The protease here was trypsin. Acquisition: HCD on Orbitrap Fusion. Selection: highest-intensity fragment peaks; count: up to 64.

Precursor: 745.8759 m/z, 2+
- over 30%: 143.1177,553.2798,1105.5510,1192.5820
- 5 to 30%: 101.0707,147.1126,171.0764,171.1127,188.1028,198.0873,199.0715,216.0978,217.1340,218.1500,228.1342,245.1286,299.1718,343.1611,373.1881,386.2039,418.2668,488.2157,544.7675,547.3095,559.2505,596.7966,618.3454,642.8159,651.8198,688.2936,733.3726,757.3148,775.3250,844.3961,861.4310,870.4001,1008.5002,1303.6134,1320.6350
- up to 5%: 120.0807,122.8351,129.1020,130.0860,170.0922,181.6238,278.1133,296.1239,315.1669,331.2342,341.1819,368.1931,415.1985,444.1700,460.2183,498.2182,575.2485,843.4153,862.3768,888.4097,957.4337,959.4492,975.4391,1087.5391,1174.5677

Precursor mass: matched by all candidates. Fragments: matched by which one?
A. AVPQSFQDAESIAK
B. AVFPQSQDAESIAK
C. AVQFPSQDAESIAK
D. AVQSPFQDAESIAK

D, namely AVQSPFQDAESIAK.

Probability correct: 99%
Assignments: 147.1126 [y1], 218.1500 [y2], 331.2342 [y3], 418.2668 [y4], 547.3095 [y5], 618.3454 [y6], 733.3726 [y7], 861.4310 [y8], 1008.5002 [y9], 1105.5510 [y10], 553.2798 [y10++], 1192.5820 [y11], 596.7966 [y11++], 1320.6350 [y12], 171.1127 [b2], 299.1718 [b3], 386.2039 [b4], 129.1020 [y1-H2O], 130.0860 [y1-NH3], 843.4153 [y8-H2O], 1087.5391 [y10-H2O], 544.7675 [y10-NH3++], 1174.5677 [y11-H2O], 1303.6134 [y12-NH3], 651.8198 [y12-H2O++], 368.1931 [b4-H2O], 143.1177 [a2], 188.1028 [int. QS-CO], 198.0873 [int. QS-H2O], 216.0978 [int. QS], 217.1340 [int. PF-CO], 228.1342 [int. VQ], 245.1286 [int. PF], 315.1669 [int. VQS], 373.1881 [int. PFQ], 444.1700 [int. QDAE], 460.2183 [int. QSPF], 488.2157 [int. PFQD], 559.2505 [int. PFQDA], 688.2936 [int. PFQDAE], 101.0707 [immonium Q], 120.0807 [immonium F]